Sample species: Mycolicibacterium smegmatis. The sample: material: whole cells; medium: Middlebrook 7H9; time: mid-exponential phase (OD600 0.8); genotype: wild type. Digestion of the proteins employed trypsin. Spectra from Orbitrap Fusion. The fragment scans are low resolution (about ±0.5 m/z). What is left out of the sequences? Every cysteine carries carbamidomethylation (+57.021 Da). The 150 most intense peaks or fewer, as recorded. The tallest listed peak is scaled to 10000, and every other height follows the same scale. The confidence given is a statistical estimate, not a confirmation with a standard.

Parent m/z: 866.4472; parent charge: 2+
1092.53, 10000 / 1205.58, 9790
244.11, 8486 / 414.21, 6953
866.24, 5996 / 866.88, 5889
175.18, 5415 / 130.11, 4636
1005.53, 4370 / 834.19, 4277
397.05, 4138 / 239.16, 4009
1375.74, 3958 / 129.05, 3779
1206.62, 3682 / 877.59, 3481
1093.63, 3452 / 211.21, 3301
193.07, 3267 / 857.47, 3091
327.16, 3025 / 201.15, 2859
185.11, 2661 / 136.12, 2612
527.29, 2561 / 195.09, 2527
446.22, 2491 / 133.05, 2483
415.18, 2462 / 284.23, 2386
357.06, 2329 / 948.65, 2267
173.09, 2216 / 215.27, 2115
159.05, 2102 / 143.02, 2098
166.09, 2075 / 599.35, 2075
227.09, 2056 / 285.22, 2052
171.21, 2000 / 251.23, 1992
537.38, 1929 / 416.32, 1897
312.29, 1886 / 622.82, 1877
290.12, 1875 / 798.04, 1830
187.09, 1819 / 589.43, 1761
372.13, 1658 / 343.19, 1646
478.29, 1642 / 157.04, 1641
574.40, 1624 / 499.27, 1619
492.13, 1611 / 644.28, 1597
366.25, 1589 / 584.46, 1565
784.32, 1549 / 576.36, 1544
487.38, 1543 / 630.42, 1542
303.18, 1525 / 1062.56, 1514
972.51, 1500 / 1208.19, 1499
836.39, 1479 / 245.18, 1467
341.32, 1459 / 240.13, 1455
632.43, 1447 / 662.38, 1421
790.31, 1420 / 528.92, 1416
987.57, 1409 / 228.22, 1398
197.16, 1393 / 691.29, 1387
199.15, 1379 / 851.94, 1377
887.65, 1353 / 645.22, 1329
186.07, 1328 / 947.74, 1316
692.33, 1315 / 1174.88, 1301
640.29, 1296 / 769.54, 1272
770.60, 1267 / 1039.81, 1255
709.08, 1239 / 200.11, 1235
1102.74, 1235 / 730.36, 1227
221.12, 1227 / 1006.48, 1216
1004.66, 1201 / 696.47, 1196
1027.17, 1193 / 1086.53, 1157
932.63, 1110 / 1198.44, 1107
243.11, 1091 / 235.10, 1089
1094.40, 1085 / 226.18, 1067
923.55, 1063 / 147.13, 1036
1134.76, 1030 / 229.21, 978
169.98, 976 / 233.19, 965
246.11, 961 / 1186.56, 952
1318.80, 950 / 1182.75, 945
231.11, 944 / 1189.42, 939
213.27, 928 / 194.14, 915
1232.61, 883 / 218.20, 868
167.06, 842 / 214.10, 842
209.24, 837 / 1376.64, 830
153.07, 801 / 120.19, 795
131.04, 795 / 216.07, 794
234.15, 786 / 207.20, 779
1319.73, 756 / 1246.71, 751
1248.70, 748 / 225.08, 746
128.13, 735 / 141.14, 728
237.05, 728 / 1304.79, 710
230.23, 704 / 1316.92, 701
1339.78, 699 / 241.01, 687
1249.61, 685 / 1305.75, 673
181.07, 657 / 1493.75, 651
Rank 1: DQLGIISGASQSESLAR
Match probability: 0.99
Molecular formula: C71H122N22O28 | Calculated mass: 1730.8799 Da | Precursor error: -0.0 ppm | Explained intensity: 30% | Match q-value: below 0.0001 | Protein: Glycerol kinase (glpK, I7GG85) | Taxon: Mycolicibacterium smegmatis | Observed mass: 1730.880 Da | Stretches of unproven order: D1-Q2, G8-A9, S12-E13, S14-A16
Peak annotations: y1 at 175.18, y4 at 446.22, y6 at 662.38, y7 at 790.31, y8 at 877.59, y10 at 1005.53, y11 at 1092.53, y12 at 1205.58, y13 at 1318.80, y14 at 1375.74, b2 at 244.11, b3 at 357.06, b4 at 414.21, b5 at 527.29, b6 at 640.29, b2-H2O at 226.18, b2-NH3 at 227.09, a5 at 499.27, precursor-H2O++ at 857.47, b4 13C at 415.18, y10 13C at 1006.48, y11 13C at 1093.63, y12 13C at 1206.62, y13 13C at 1319.73, y14 13C at 1376.64